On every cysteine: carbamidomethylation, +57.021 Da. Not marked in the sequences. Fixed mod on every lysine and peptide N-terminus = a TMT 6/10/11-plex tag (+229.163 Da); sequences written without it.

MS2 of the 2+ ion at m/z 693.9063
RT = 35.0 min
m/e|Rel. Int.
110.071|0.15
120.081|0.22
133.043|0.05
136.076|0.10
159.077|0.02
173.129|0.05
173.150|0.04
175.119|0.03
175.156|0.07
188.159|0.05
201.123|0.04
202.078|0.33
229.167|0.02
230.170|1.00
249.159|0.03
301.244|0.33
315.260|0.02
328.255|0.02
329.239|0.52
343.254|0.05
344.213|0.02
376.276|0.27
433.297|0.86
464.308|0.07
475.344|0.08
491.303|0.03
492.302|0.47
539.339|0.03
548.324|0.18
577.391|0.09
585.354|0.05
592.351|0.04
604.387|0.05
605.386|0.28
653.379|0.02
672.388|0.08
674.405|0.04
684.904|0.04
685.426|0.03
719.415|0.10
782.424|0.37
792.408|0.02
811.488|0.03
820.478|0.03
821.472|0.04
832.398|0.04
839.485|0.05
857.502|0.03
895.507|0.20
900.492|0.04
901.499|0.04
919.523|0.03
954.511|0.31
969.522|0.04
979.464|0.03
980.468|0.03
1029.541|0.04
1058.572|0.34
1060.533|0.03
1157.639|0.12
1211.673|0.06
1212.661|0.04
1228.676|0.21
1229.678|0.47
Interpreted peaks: 376.276 y1, 433.297 y2, 548.324 y3, 782.424 y5, 895.507 y6, 1058.572 y7, 329.239 b1, 492.302 b2, 605.386 b3, 839.485 b5, 954.511 b6, 674.405 b4-H2O, 821.472 b5-H2O, 301.244 a1, 464.308 a2, 577.391 a3, 811.488 a5, 684.904 precursor-H2O++, 173.129 int. IS-CO, 201.123 int. IS, 120.081 Imm-F, 136.076 Imm-Y, 230.170 tag ion
Candidate: VYISFN(+0.98)GK
Confidence in the match: 99%
Modifications: deamidation on N6; Formula: C60[13C]8H105N11[15N]2O17; Intensity explained: 68%; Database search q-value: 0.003; Source protein: ABC transporter permease (EU348_14260, A0A411DPI4); Protein positions: 102-109; Observed mass: 1385.798 Da; Order not fixed by the main ion series: S4-F5

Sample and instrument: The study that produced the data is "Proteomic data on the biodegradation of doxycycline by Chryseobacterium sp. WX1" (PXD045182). The sample derives from Chryseobacterium sp. P567. Sample conditions: strain: WX1; material: cells; time: 24 h; medium: doxycycline degradation medium. The digest was prepared with trypsin. Fragmentation was carried out by HCD, with Orbitrap Exploris 480 as the instrument.